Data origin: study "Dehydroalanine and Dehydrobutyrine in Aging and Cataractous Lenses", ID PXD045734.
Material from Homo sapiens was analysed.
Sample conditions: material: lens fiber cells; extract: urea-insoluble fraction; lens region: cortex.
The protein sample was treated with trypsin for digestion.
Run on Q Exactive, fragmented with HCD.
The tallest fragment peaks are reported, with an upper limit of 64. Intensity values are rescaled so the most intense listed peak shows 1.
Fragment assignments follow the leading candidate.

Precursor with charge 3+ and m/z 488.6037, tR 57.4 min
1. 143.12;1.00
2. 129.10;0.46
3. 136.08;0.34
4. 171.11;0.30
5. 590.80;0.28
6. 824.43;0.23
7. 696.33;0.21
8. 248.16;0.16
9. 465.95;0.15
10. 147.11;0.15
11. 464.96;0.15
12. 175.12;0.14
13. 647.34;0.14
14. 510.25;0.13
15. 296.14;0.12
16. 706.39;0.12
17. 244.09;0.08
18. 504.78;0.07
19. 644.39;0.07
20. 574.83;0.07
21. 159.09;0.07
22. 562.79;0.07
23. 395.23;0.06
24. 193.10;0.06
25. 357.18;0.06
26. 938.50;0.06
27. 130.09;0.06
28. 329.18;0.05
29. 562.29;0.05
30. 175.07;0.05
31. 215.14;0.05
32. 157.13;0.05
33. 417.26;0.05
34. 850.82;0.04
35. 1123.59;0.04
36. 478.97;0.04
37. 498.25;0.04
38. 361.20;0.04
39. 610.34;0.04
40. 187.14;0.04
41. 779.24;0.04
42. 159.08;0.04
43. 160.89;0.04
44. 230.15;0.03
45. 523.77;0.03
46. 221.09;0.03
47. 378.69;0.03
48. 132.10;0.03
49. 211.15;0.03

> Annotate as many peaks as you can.
y1-H2O at 129.10 | y1-NH3 at 130.09 | a2 at 143.12 | y1 at 147.11 | Imm-W at 159.09 | b2 at 171.11 | y2-H2O at 230.15 | internal-GN(deam)A at 244.09 | y2 at 248.16 | internal-LGN(deam)A at 357.18 | y3 at 395.23 | y8++ at 504.78 | y4 at 510.25 | y9++ at 562.29 | y9++ iso1 at 562.79 | y10++ at 590.80 | y11++ at 647.34 | y5 at 696.33 | y6 at 824.43 | y9 at 1123.59

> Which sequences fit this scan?
GILGN(deam)AIKWN(deam)FTK (prob. 0.95)

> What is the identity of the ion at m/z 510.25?
That's y4 at m/z 510.25, in other words the last 4 residues (NFTK), charge 1+.

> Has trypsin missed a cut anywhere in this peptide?
Yes: after K8 (1 in all).